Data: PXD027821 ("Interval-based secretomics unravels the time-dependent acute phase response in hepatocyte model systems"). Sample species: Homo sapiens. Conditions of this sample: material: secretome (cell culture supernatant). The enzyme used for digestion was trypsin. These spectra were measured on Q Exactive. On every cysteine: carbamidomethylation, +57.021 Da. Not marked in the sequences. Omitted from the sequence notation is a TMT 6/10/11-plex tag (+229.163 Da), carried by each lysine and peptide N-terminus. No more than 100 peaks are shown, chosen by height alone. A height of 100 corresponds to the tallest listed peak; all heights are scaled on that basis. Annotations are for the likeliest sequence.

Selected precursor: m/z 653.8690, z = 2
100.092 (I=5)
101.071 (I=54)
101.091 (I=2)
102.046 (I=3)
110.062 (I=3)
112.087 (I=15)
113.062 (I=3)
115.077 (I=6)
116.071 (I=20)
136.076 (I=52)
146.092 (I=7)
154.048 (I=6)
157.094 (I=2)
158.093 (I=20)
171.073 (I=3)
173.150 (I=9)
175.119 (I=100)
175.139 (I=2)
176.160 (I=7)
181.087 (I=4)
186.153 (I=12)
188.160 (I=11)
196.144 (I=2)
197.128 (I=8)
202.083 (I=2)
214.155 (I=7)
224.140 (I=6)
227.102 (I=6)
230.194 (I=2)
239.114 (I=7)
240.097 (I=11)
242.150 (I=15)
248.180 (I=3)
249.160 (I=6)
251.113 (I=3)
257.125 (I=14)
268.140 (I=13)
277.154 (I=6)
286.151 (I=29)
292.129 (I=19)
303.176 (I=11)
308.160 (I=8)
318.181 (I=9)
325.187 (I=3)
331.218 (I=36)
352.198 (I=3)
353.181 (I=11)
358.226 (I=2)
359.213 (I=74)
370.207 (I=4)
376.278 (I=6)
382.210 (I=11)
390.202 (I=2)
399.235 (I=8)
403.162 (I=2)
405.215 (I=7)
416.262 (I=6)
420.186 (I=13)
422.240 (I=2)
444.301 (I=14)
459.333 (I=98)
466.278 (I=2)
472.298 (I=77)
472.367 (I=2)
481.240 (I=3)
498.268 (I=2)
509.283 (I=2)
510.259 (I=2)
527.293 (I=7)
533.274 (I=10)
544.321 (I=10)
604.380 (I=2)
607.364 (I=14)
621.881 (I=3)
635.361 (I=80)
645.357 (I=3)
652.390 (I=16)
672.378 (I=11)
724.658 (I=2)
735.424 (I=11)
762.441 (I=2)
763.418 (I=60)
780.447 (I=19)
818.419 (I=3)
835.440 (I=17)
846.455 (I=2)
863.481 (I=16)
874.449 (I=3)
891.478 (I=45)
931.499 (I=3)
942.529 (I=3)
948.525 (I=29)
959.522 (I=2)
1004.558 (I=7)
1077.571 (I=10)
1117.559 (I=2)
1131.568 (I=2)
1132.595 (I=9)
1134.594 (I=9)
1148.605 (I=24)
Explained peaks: 175.119 = y1+; 303.176 = y2+; 416.262 = y3+; 544.321 = y4+; 672.378 = y5+; 835.440 = y6+; 948.525 = y7+; 359.213 = b1+; 472.298 = b2+; 635.361 = b3+; 763.418 = b4+; 891.478 = b5+; 1004.558 = b6+; 158.093 = y1-NH3+; 286.151 = y2-NH3+; 399.235 = y3-NH3+; 527.293 = y4-NH3+; 818.419 = y6-NH3+; 931.499 = y7-NH3+; 874.449 = b5-NH3+; 331.218 = a1+; 444.301 = a2+; 607.364 = a3+; 735.424 = a4+; 863.481 = a5+; 645.357 = parent-NH3++; 214.155 = QL-CO internal; 242.150 = QL internal; 249.160 = LY-CO internal; 257.125 = QQ internal; 277.154 = LY internal; 292.129 = YQ internal; 370.207 = QQL internal; 405.215 = LYQ internal; 420.186 = YQQ internal; 498.268 = QQLQ internal; 533.274 = LYQQ internal; 101.071 = imm(Q); 112.087 = imm(R-NH3); 136.076 = imm(Y)
Match: ELYQQLQR [almost certain, 99%]
Mods: only the fixed ones; Calculated mass: 1305.7244 Da; Precursor error: -0.7 ppm; Bonds covered: 7 of 7; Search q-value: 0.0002; Protein match: Plectin (PLEC, Q15149); Position in protein: 3132-3139; Precursor neutral mass: 1305.723 Da; Residues whose order the peaks leave open: none